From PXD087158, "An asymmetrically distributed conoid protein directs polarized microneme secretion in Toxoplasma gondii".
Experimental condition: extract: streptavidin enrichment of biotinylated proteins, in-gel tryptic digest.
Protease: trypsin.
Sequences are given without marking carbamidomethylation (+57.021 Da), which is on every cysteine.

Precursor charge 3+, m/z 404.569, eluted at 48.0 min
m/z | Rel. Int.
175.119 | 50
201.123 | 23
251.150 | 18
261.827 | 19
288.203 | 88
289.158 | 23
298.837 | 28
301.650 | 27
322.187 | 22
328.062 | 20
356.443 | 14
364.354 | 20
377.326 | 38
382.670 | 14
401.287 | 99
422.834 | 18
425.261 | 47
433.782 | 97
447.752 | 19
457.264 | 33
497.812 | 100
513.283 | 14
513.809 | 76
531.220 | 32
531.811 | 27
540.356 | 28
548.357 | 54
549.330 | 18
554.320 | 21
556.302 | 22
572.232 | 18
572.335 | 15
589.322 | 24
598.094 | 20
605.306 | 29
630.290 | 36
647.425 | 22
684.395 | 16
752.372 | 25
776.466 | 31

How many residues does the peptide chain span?
Its length is 10 residues.

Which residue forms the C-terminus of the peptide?
Arginine, written R.

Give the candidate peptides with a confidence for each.
#1 NALHEVFLLR (confident, 99%)

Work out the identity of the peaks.
175.12: y1 | 288.20: y2 | 322.19: int ALH | 401.29: y3 | 457.26: y7++ | 513.81: y8++ | 548.36: y4 | 549.33: y9++ | 647.43: y5 | 776.47: y6

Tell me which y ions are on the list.
y1, y2, y3, y4, y5, y6, y7, y8 and y9.